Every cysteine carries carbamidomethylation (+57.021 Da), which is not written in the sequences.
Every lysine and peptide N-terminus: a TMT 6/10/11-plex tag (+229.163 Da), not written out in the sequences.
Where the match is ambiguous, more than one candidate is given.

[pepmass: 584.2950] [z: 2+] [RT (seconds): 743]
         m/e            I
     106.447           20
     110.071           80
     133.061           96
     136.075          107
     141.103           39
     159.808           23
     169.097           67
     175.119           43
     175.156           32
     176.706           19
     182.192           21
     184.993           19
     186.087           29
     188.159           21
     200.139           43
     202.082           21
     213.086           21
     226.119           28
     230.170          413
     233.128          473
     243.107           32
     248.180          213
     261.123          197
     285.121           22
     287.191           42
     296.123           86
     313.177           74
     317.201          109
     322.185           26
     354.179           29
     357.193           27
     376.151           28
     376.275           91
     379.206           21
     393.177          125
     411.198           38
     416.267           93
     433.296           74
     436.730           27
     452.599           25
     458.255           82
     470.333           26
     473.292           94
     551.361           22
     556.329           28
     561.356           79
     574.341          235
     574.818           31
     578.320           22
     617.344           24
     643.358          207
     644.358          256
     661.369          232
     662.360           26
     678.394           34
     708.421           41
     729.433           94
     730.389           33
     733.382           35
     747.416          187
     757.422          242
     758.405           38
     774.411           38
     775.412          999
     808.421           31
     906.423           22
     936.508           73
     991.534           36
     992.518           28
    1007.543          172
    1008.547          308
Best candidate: SVGTSNPYN
Confidence: 0.99
PTMs: only the fixed ones; Chemical formula: C47[13C]4H79N12[15N]O18; Theoretical neutral mass: 1166.5771 Da; Precursor error: -1.4 ppm; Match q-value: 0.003; From protein: Small ribosomal subunit protein uS5 (rpsE, A0A222EUM3); Protein positions: 201-209; Precursor neutral mass: 1166.575 Da; Peptide ends: one end was not made by the enzyme; Residues the ladder does not order: none
Marked peaks: b6 at 775.412 | whole tag at 230.170 | b4 at 574.341 | b5 at 661.369 | b5-H2O at 643.358 | a6 at 747.416 | y3 at 393.177 | b1 at 317.201 | Imm-Y at 136.075 | y1 at 133.061 | b3 at 473.292 | b2 at 416.267 | y2 at 296.123 | y3-NH3 at 376.151 | b4-H2O at 556.329

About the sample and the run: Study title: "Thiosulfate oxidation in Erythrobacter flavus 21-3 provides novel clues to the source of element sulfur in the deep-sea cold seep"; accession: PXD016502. The biological source of the sample is Qipengyuania flava. Recorded for this sample: strain: 21-3; genome: CP032228; material: cells; genotype: wild type; medium: 2216E marine broth in artificial seawater. Protein cleavage by trypsin. The mass spectrometer used was Q Exactive Plus, with HCD as the fragmentation method.